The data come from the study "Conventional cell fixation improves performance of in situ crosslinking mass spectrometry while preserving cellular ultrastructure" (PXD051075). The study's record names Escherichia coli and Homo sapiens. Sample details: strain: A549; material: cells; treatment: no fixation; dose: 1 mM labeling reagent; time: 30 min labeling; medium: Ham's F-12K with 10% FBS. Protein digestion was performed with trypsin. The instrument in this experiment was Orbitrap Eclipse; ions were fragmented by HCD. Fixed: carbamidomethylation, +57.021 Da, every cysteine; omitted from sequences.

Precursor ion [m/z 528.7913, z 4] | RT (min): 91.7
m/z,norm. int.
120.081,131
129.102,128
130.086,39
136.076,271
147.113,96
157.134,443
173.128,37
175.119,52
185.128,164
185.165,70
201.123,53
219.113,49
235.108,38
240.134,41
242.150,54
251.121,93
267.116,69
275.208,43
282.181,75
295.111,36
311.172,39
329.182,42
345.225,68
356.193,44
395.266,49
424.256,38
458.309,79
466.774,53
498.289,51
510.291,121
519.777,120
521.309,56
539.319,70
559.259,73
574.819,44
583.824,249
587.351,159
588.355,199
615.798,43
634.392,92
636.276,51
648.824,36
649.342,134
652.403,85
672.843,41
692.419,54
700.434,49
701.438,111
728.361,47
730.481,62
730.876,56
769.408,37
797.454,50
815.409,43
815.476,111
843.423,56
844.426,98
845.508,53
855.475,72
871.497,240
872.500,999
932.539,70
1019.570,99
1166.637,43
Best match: EKPLALYMFSSN[+0.9840]DKVIKK (prob. 98%)
Modified residues: deamidation on N12
Mass error: +1.1 ppm
Intensity explained: 35%
Backbone bonds with an ion: 10 of 17
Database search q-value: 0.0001
Source protein: Aldehyde dehydrogenase, dimeric NADP-preferring (ALDH3A1, P30838)
Observed mass: 2111.136 Da
Annotation:
immonium Y	136.076
y(10)++	583.824
y(11)++	649.342
immonium F	120.081
y(1)-H2O	129.102
y(9)++	510.291
y(9)	1019.570
y(1)	147.113
b(6)-H2O	634.392
b(6)	652.403
internal PLA	282.181
b(5)	539.319
y(8)	932.539
y(6)	730.481
y(12)++	730.876
b(5)-H2O	521.309
y(8)++	466.774
y(7)	845.508
b(7)-H2O	797.454
internal PLAL	395.266
y(10)-H2O++	574.819
y(2)	275.208
y(10)	1166.637
b(2)-H2O	240.134
y(1)-NH3	130.086